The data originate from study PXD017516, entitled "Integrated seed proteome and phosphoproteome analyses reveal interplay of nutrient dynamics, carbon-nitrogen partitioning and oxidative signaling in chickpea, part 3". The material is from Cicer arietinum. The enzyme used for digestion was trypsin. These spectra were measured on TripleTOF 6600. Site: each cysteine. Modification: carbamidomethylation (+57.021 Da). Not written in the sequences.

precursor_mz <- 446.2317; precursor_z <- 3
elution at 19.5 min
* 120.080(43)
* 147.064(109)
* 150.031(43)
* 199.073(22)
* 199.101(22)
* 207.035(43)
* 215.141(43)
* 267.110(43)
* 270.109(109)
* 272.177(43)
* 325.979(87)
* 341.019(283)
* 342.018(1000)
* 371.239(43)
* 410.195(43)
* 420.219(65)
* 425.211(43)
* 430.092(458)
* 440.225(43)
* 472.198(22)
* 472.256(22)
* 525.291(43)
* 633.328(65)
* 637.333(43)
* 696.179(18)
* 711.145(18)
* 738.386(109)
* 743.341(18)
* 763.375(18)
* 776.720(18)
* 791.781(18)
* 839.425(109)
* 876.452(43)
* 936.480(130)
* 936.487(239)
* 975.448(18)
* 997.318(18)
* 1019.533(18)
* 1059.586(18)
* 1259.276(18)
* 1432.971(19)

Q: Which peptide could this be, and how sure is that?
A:
1. ASEIPTTEHVPR (confidence 99%)

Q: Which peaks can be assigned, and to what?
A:
y3 371.239
y5 637.333
y6 738.386
y7 839.425
y7²⁺ 420.219
y8 936.487
y9²⁺ 525.291
y11²⁺ 633.328
b3-H2O 270.109
precursor-H2O³⁺ 440.225

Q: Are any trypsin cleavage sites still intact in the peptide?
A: The peptide contains none.

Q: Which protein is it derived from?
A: Pinin (LOC101496238, A0A1S2XB62), residues 140 to 151.

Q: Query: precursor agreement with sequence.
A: The calculated m/z equals 446.2334; accordingly, the error equals -3.7 ppm.

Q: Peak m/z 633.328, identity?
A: Identity of m/z 633.328: y11²⁺ - the last 11 residues (SEIPTTEHVPR), charge 2+.